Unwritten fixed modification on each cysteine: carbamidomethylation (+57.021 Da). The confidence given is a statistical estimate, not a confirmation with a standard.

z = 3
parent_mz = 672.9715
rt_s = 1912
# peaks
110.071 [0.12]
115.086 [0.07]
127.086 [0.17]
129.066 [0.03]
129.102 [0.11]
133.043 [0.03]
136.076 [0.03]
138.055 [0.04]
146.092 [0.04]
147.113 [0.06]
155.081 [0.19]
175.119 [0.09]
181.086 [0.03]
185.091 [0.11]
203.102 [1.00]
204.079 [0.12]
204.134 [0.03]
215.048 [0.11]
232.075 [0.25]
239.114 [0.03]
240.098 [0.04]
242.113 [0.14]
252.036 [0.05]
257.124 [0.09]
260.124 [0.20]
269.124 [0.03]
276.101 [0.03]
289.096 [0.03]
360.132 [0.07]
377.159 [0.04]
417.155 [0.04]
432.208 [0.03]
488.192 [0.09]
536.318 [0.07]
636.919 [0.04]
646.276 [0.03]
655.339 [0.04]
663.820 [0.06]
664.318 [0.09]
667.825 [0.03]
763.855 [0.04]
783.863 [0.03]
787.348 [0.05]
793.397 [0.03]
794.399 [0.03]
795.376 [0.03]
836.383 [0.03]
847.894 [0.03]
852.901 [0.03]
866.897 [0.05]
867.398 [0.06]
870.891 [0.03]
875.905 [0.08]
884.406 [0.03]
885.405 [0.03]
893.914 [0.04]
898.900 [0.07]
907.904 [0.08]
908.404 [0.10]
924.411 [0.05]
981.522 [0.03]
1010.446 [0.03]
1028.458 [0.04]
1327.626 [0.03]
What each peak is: 203.102 (y(2)+); 260.124 (y(3)+); 232.075 (b(2)+); 360.132 (b(3)+); 488.192 (b(4)+); 787.348 (b(6)+); 924.411 (b(7)+); 763.855 (b(12)++); 907.904 (b(16)++); 185.091 (y(2)-H2O+); 242.113 (y(3)-H2O+); 884.406 (y(16)-H2O++); 898.900 (b(16)-H2O++); 204.079 (a(2)+); 127.086 (int(GP-CO)); 155.081 (int(GP)); 257.124 (int(QQ)); 276.101 (int(M[+15.9949]Q)); 289.096 (int(CQ)); 417.155 (int(CQQ)); 110.071 (immonium H); 133.043 (immonium C(cam)); 908.404 (b(16)++ isotope)
Assignment: ACQQWLHKQAM[+15.9949]QSGSGPS
Estimated probability: 85%
Alternative assignments: anything else, 15%
Modifications: oxidation on M11
Molecular formula: C83H129N27O28S2
Monoisotopic mass: 2015.8942 Da
Error: -0.7 ppm
Explained intensity: 62%
Measured neutral mass: 2015.893 Da
Order not shown by the fragments: A1-C2, W5-L6, K8-Q12, S13-S15, P17-S18

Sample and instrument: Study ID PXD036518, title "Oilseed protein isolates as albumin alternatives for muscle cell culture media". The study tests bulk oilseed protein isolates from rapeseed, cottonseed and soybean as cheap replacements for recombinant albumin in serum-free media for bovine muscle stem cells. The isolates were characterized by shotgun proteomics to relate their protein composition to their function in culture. Conditions of this sample: organism: Brassica napus; material: rapeseed protein isolate; extract: alkaline extraction, acid precipitation, soluble at pH 7.2, ultrafiltration 3 kDa. enzyme=trypsin. Data were collected with HCD fragmentation on Orbitrap Exploris 480.